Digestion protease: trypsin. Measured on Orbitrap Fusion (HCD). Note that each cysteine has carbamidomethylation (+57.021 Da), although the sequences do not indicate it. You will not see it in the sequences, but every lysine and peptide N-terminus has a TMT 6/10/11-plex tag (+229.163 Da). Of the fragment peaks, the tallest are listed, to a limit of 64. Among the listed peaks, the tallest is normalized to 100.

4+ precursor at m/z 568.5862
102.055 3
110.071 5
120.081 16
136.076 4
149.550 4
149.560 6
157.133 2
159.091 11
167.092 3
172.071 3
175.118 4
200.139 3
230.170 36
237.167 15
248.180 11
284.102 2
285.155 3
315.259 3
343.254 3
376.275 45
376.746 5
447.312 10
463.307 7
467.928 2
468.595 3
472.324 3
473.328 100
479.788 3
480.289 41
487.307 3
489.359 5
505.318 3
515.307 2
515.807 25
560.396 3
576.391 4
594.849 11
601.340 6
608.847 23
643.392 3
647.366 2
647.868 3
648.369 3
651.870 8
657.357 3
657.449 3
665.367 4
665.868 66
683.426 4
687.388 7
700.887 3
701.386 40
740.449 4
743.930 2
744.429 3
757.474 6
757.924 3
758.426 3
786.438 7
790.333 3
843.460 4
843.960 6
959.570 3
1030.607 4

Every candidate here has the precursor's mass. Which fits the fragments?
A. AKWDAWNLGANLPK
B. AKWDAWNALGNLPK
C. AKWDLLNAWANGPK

B, namely AKWDAWNALGNLPK. Compare the matched b and y ions: 11 for A, 14 for B and 5 for C.

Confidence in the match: 99%
Assignments: y2 473.33, b7 2+ 665.87, y1 376.28, b4 2+ 480.29, b8 2+ 701.39, intact tag 230.17, b5 2+ 515.81, b6 2+ 608.85, y2 2+ 237.17, W immonium 159.09, b10 2+ 786.44, b11 2+ 13C 843.96, y5 757.47, y5-NH3 740.45, b5 1030.61, b11 2+ 843.46, y4-NH3 683.43, b9 2+ 13C 758.43, b4 959.57, b7-NH3 2+ 657.36, internal LGN 285.16, y10-NH3 2+ 648.37, b9 2+ 757.92, internal GN 172.07